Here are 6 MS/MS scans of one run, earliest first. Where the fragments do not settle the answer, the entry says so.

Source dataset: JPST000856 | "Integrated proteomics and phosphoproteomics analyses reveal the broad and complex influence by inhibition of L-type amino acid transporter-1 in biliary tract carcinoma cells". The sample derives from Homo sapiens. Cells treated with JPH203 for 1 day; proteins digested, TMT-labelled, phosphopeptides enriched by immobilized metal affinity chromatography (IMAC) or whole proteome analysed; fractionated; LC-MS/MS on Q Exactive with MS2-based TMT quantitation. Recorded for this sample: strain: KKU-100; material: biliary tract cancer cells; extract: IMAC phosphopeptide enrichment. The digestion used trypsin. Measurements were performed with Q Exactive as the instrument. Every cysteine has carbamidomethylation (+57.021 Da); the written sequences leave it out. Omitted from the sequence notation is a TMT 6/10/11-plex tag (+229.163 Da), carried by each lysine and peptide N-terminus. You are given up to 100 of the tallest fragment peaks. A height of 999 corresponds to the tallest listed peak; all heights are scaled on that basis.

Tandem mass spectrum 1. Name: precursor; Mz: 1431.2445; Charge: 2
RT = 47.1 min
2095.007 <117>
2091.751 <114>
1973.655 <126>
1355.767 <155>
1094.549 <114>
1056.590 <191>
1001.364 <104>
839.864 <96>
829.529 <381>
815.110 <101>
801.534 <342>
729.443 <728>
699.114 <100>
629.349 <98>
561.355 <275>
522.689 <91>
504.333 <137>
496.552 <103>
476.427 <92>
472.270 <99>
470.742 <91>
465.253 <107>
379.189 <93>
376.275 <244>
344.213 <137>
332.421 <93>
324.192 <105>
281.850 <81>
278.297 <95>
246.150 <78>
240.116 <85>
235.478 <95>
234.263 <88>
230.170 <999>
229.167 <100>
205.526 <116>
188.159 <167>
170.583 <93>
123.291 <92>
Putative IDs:
  NQKPSQVNGAPGS[+79.9663]PTEPAGQK with an M+2 precursor - 40%
  NQKPS[+79.9663]QVN[+0.9840]GAPGSPTEPAGQK with an M+1 precursor - 35%
  NQKPS[+79.9663]QVNGAPGSPTEPAGQK with an M+2 precursor - 10%
Assignments, taking the likeliest candidate:
230.17  whole tag
344.21  b1
376.28  y1
472.27  b2
504.33  y2
561.36  y3
729.44  y5
801.53  a3
829.53  b3
1056.59  y8

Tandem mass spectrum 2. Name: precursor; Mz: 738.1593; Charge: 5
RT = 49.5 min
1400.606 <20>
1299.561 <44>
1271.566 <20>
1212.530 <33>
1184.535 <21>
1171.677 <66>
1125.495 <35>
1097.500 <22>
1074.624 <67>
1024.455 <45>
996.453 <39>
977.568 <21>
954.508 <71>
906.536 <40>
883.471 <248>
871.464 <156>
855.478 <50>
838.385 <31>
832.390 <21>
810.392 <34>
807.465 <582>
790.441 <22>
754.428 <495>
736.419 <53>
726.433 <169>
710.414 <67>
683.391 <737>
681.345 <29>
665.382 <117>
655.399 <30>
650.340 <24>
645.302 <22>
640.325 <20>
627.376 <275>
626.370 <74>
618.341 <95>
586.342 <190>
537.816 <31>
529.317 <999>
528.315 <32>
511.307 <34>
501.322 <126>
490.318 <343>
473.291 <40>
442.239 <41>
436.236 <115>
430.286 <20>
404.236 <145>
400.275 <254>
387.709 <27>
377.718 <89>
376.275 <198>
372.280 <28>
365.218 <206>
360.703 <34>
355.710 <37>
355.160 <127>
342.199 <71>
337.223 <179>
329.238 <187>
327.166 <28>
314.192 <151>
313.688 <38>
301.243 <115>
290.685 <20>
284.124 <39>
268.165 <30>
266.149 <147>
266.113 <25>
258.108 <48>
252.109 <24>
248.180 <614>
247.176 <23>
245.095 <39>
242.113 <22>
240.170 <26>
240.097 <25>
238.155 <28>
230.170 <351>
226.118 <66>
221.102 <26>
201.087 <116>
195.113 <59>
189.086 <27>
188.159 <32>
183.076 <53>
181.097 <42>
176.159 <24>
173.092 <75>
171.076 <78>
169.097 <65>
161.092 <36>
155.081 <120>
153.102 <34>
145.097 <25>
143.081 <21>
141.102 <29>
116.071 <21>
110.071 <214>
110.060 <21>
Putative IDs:
  ARVAEPGAEATSSTGEESGS[+79.9663]EHPPAVPM[+15.9949]HNK with an M+2 precursor - 15%
  ARVAEPGAEATSSTGEES[+79.9663]GSEHPPAVPM[+15.9949]HNK with an M+2 precursor - 15%
  ARVAEPGAEATSS[+79.9663]TGEESGSEHPPAVPM[+15.9949]HNK with an M+2 precursor - 10%
  ARVAEPGAEATS[+79.9663]STGEESGSEHPPAVPM[+15.9949]HNK with an M+2 precursor - 10%
Too few site-determining ions to place the modification firmly.
Assignments, taking the likeliest candidate:
110.07  imm H
230.17  whole tag
314.19  y3²⁺
355.71  y4-CH4SO²⁺
376.28  y1
387.71  y4²⁺
404.24  y5-CH4SO²⁺
436.24  y5²⁺
473.29  y2-NH3
490.32  y2
586.34  y9-CH4SO²⁺
618.34  y9²⁺
627.38  y3
710.41  y4-CH4SO
807.47  y5-CH4SO
871.46  y5
906.54  y6-CH4SO
977.57  y7-CH4SO
1074.62  y8-CH4SO
1171.68  y9-CH4SO

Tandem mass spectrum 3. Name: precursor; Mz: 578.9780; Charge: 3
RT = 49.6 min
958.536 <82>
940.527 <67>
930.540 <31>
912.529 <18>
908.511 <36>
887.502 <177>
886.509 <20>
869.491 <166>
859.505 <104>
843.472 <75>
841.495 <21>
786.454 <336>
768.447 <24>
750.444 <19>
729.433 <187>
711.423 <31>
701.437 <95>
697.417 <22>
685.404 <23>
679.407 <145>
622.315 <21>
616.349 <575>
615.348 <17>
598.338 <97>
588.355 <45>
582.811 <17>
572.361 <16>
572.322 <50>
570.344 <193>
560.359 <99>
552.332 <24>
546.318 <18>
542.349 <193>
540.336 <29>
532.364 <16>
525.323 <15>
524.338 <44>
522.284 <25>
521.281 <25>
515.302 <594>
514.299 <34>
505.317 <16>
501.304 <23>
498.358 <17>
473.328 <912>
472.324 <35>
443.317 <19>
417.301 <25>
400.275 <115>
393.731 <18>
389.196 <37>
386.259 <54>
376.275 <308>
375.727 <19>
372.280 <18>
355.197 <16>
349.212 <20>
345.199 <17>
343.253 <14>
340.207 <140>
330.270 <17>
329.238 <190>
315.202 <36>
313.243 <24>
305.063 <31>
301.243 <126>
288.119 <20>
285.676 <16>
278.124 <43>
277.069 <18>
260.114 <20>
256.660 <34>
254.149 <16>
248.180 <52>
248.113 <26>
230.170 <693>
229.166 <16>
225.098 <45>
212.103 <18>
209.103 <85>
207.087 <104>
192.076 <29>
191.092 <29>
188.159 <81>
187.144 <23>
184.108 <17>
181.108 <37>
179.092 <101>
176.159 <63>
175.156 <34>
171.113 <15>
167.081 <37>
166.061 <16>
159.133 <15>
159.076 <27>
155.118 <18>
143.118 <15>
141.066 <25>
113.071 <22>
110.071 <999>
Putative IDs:
  VADTLGTAHS[+79.9663]PK - 99%
Modified residues: phosphorylation on S10 | Chemical formula: C67[13C]8H126N17[15N]2O25P | Cleavages seen: 10 of 11 | Specificity: one end was not made by the enzyme | Order not shown by the fragments: H9-S10
Assignments:
110.07  imm H
141.07  internal GT-H2O
143.12  internal LG-CO
159.08  internal GT
171.11  internal LG
181.11  internal AH-CO
209.10  internal AH
230.17  whole tag
277.07  internal HS[+79.9663]-CO
288.12  internal ADT
301.24  a1
305.06  internal HS[+79.9663]
329.24  b1
340.21  y4-H3PO4²⁺
372.28  a2
375.73  y5-H3PO4²⁺
376.28  y1
389.20  y4²⁺
400.28  b2
473.33  y2
515.30  b3
542.35  y3-H3PO4
546.32  precursor-H3PO4³⁺
582.81  b10-H3PO4²⁺
588.36  a4
598.34  b4-H2O
616.35  b4
622.32  y3-H2O
679.41  y4-H3PO4
701.44  a5
711.42  b5-H2O
729.43  b5
750.44  y5-H3PO4
768.45  b6-H2O
786.45  b6
859.51  a7
869.49  b7-H2O
887.50  b7
908.51  y7-H3PO4
930.54  a8
940.53  b8-H2O
958.54  b8

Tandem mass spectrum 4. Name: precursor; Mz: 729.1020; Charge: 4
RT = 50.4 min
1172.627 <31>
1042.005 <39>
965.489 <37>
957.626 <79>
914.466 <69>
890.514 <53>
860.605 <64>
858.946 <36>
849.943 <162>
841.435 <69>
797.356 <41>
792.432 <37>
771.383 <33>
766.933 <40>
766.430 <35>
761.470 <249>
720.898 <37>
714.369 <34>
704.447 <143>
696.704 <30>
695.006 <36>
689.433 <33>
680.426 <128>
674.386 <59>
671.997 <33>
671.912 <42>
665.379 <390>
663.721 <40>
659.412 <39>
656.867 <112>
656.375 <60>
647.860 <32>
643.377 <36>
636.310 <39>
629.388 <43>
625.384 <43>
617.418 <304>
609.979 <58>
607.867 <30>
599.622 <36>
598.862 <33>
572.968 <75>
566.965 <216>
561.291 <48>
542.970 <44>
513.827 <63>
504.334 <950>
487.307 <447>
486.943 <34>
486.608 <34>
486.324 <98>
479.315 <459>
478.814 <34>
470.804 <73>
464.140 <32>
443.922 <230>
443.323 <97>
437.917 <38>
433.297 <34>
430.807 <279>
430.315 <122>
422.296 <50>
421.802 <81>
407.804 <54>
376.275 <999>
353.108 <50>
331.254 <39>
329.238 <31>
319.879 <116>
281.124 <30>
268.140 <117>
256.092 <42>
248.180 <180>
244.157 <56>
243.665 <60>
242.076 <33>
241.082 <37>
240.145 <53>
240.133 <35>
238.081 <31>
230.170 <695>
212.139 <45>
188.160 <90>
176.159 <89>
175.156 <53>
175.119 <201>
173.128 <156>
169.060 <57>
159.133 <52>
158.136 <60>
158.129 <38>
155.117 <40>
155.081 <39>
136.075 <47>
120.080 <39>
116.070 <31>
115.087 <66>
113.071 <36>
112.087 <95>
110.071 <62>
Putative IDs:
  VRKN[+0.9840]S[+79.9663]STDQGS[+79.9663]DEEGSLQK - 90%
Modified residues: deamidation on N4, phosphorylation on S5 and phosphorylation on S11 | Chemical formula: C105[13C]12H198N29[15N]3O49P2 | Cleavages seen: 10 of 18 | Order not shown by the fragments: R2-K3, S5-D8, Q9-E13
Assignments:
112.09  imm R-NH3
230.17  whole tag
244.16  y2-NH3²⁺
319.88  b4³⁺
329.24  b1
376.28  y1
421.80  b3²⁺
470.80  b4-NH3²⁺
479.32  b4²⁺
486.32  y2-H2O
487.31  y2-NH3
504.33  y2
513.83  b5-H3PO4²⁺
607.87  b7-H3PO4²⁺
617.42  y3
665.38  b8-H3PO4²⁺
704.45  y4
714.37  b8²⁺
761.47  y5
890.51  y6
957.63  b4

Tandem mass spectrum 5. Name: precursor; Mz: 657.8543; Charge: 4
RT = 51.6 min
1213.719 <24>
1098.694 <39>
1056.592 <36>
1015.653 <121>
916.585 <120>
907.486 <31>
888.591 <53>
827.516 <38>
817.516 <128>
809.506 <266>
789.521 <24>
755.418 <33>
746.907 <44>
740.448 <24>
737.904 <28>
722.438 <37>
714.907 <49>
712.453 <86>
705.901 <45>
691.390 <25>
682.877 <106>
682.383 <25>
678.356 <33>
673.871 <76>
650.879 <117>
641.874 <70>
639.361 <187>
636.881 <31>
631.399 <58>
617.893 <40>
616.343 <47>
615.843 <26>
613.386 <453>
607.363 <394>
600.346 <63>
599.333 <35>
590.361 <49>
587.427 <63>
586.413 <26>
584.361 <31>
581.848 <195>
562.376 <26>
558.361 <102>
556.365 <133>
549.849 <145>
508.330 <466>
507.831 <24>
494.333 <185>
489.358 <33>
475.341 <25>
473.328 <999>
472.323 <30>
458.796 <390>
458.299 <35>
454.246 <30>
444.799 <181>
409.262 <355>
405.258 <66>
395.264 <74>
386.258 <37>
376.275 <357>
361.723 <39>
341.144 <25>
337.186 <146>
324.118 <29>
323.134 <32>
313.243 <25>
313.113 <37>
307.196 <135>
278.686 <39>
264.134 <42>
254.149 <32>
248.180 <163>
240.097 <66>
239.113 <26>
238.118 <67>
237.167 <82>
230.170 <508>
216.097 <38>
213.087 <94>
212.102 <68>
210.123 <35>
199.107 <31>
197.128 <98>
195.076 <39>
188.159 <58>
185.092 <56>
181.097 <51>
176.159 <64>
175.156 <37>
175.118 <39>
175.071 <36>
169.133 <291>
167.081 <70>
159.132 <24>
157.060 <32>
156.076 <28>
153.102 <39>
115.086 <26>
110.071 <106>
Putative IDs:
  KTEVVM[+15.9949]NSQQTPVGT[+79.9663]PK with an M+1 precursor - 90%
Modified residues: oxidation on M6 and phosphorylation on T15 | Chemical formula: C102[13C]12H195N25[15N]3O37PS | Cleavages seen: 9 of 16 | Order not shown by the fragments: T2-E3, N7-S8, Q9-T11, P12-T15
Assignments:
169.13  internal PV-CO
181.10  internal TP-H2O
197.13  internal PV
199.11  internal TP
216.10  internal SQ
230.17  whole tag
237.17  y2²⁺
254.15  internal PVG
278.69  y3-H3PO4²⁺
307.20  y4-H3PO4²⁺
376.28  y1
405.26  y6-H3PO4²⁺
409.26  b3²⁺
454.25  y6²⁺
458.80  b4²⁺
473.33  y2
508.33  b5²⁺
556.37  y3-H3PO4
581.85  b6²⁺
587.43  b1
613.39  y4-H3PO4
673.87  b8-NH3²⁺
682.38  b8²⁺
712.45  y5-H3PO4
737.90  b9-NH3²⁺
789.52  a3
809.51  y6-H3PO4
817.52  b3
888.59  a4
907.49  y6
916.59  b4
1015.65  b5
1098.69  b6-CH4SO

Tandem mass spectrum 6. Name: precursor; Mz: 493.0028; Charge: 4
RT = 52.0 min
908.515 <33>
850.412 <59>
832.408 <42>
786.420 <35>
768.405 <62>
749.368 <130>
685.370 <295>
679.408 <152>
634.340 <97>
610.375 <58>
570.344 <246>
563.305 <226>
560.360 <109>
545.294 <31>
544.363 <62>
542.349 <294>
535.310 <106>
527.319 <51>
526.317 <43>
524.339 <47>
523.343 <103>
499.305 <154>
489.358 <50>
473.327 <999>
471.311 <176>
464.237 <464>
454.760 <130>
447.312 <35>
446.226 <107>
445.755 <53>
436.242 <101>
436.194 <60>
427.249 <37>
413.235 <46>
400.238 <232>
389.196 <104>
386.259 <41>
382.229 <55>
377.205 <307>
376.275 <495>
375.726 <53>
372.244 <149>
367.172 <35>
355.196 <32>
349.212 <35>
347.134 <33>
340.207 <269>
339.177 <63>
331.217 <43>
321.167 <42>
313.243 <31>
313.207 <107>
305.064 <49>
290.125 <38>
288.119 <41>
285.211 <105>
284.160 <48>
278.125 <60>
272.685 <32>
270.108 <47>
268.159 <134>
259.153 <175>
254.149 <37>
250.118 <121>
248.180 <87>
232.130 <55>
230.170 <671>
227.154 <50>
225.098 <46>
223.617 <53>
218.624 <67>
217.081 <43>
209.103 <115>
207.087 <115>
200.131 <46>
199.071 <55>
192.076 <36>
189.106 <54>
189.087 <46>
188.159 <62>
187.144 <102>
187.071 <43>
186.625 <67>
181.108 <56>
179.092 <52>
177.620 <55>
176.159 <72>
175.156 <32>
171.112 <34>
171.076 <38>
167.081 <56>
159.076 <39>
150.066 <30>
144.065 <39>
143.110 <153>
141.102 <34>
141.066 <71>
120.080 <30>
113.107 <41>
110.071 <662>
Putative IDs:
  M[+15.9949]SVADTLGTAHS[+79.9663]PK - 99%
Modified residues: oxidation on M1 and phosphorylation on S12 | Chemical formula: C75[13C]8H140N19[15N]2O29PS | Cleavages seen: 9 of 13 | Specificity: one end was not made by the enzyme | Order not shown by the fragments: L7-A10, H11-S12
Assignments:
110.07  imm H
141.07  internal GT-H2O
159.08  internal GT
171.11  internal VA
181.11  internal AH-CO
187.07  internal AD
189.09  internal DT-CO
199.07  internal DT-H2O
209.10  internal AH
217.08  internal DT
230.17  whole tag
270.11  internal ADT-H2O
288.12  internal ADT
305.06  internal HS[+79.9663]
340.21  y4-H3PO4²⁺
349.21  a1
367.17  internal GTAH
375.73  y5-H3PO4²⁺
376.28  y1
377.21  b1
389.20  y4²⁺
400.24  b2-CH4SO
436.24  a2
446.23  b2-H2O
454.76  y7-H3PO4²⁺
464.24  b2
473.33  y2
499.31  b3-CH4SO
535.31  a3
542.35  y3-H3PO4
545.29  b3-H2O
563.31  b3
570.34  b4-CH4SO
634.34  b4
679.41  y4-H3PO4
685.37  b5-CH4SO
749.37  b5
786.42  b6-CH4SO
832.41  b6-H2O
850.41  b6
908.52  y7-H3PO4